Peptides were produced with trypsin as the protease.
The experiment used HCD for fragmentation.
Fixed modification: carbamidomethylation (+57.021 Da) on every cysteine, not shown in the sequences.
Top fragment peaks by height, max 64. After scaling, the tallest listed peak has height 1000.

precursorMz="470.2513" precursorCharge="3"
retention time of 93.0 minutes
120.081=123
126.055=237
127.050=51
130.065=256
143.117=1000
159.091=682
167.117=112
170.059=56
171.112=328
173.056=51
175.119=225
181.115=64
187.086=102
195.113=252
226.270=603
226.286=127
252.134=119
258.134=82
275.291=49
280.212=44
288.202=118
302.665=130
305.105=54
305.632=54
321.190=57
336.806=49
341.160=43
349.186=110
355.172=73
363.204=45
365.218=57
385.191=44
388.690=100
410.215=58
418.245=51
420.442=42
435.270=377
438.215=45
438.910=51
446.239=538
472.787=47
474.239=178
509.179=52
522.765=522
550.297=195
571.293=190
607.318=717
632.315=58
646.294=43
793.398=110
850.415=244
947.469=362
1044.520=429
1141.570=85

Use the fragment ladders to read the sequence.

Precursor neutral mass is 1407.732 Da (m/z 470.2513, charge state 3+).

Beginning at water plus a proton (19.018), read the y ions from the C-terminus:
y1 175.119: +156.101 = R
y2 288.202: +113.083 = L/I
y3 435.270: +147.068 = F
y4 550.297: +115.027 = D
y5 607.318: +57.021 = G
y6 793.398: +186.080 = W
y7 850.415: +57.017 = G
y8 947.469: +97.054 = P
y9 1044.520: +97.051 = P
y10 1141.570: +97.050 = P
Delta (MH+ - last y): 267.17 = a gap, not read here

b ions in order from the N-terminus, measured from a proton (1.007):
b2 171.112: +170.105 = tentatively A + V, or G + L/I, order unknown
b4 365.218: +194.106 = possibly P + P

From b 171.112, y 1141.570 and the neutral mass: 97.06 = P

From these steps alone: [gap 170.105]PPPPGWGDFLR. Each L may be isoleucine.

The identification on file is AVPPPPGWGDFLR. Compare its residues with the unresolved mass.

- AV: calculated 170.106, observed 170.105
Its calculated mass is 1407.730 Da, and the precursor gives 1407.732.

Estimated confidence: high
Identified fragments:
ion	m/z
imm(F)	120.081
a2+	143.117
imm(W)	159.091
int PP-CO	167.117
b2+	171.112
int GD	173.056
y1+	175.119
int PP	195.113
int PPG	252.134
y2+	288.202
int PGW	341.160
int PPPG	349.186
b4+	365.218
y6-NH3++	388.690
y3-NH3+	418.245
y3+	435.270
int PPGW	438.215
int PPPPG	446.239
y8++	474.239
y9++	522.765
y4+	550.297
y10++	571.293
y5+	607.318
int PPPPGW	632.315
y6+	793.398
y7+	850.415
y8+	947.469
y9+	1044.520
y10+	1141.570